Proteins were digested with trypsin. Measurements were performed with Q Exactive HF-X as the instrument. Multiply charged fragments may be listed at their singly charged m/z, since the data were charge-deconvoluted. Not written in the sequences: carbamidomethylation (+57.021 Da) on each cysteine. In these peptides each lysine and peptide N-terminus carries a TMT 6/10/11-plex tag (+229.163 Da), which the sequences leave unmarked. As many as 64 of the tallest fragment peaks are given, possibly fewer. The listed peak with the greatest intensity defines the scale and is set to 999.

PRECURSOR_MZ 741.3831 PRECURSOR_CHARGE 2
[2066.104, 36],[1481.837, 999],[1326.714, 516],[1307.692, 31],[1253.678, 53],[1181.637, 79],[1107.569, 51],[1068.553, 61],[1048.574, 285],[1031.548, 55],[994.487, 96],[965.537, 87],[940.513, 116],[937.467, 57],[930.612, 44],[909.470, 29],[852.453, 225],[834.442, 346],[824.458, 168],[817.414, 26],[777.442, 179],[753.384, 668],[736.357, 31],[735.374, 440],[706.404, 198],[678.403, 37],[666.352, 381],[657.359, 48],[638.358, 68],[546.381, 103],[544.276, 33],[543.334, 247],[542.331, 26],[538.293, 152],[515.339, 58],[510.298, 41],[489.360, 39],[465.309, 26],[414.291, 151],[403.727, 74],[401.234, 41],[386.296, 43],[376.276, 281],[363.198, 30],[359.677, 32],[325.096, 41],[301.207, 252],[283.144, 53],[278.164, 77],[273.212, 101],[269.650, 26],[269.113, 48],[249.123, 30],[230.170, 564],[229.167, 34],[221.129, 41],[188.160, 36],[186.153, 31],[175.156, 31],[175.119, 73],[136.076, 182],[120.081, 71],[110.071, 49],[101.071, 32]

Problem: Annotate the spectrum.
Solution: y2 at 269.11, b2 at 401.23, b3 at 538.29, b4 at 666.35, b5 at 753.38, b6 at 852.45, b7 at 965.54, b5-H2O at 735.37, b5-NH3 at 736.36, b6-H2O at 834.44, b8-H2O at 1048.57, a3 at 510.30, a4 at 638.36, a6 at 824.46, immonium Q at 101.07, immonium H at 110.07, immonium F at 120.08, immonium Y at 136.08, tag ion at 230.17

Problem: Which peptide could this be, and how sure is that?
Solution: GNHQSVLTFYS - almost certain, 99%

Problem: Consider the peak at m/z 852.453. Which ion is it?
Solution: m/z 852.453 is assigned as b6, that is, the first 6 residues (GNHQSV), charge 1+.

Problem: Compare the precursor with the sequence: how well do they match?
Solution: The theoretical value, m/z 741.3829, yields a relative error of +0.2 ppm.

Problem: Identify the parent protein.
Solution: Solute carrier family 12 member 2 (SLC12A2, P55011), residues 1202 to 1212.

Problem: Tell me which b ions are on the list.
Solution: b2, b3, b4, b5, b6 and b7.